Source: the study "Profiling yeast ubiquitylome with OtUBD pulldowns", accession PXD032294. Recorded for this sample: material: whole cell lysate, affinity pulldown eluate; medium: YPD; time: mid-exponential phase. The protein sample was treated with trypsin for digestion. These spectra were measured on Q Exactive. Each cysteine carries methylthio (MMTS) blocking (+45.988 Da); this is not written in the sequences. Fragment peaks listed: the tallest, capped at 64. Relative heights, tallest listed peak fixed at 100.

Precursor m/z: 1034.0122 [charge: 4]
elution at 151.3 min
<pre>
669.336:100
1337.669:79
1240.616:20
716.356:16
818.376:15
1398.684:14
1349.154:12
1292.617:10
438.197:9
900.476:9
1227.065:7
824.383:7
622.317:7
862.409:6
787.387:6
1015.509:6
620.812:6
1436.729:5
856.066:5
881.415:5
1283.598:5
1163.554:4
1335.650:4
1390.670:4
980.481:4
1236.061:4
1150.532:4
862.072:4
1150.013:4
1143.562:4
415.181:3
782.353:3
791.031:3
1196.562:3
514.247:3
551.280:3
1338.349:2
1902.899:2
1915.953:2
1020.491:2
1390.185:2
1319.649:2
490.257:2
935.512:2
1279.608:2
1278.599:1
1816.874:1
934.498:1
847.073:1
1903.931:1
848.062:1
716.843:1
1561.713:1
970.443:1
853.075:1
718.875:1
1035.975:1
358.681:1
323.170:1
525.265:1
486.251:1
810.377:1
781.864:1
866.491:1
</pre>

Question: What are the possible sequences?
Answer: {"N(+0.98)GELVMHVVSEHVENAGVHSGDATLIVPPQDLAPETVDR": 0.95}

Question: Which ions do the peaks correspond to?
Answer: 323.170 = int. PPQ, 358.681 = y6^2, 415.181 = b4, 438.197 = int. PPQD, 486.251 = a5, 490.257 = y4, 514.247 = b5, 525.265 = b10-18^2, 551.280 = int. PPQDL, 620.812 = y11^2, 622.317 = int. PPQDLA, 669.336 = y12^2, 716.356 = y6, 716.843 = b13^2, 718.875 = y13^2, 782.353 = b7, 787.387 = y7, 824.383 = b24^3, 862.072 = b25^3, 862.409 = b25^3+i, 881.415 = b8, 900.476 = y8, 980.481 = b9, 1015.509 = y9, 1020.491 = b19^2, 1143.562 = y10, 1150.013 = b22^2, 1196.562 = b11, 1227.065 = b24-18^2, 1236.061 = b24^2, 1240.616 = y11, 1283.598 = b25-18^2, 1292.617 = b25^2, 1319.649 = y12-18, 1337.669 = y12, 1349.154 = b26^2, 1390.185 = b27-17^2, 1398.684 = b27^2, 1436.729 = y13, 1561.713 = b14, 1902.899 = b18

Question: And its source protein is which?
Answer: Multifunctional protein URA2 (URA2, P07259), residues 1190 to 1228.

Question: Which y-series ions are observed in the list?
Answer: y4, y6, y7, y8, y9, y10, y11, y12 and y13.

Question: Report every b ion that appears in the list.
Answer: b4, b5, b7, b8, b9, b11, b13, b14, b18, b19, b22, b24, b25, b26 and b27.

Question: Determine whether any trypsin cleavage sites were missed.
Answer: The peptide contains none.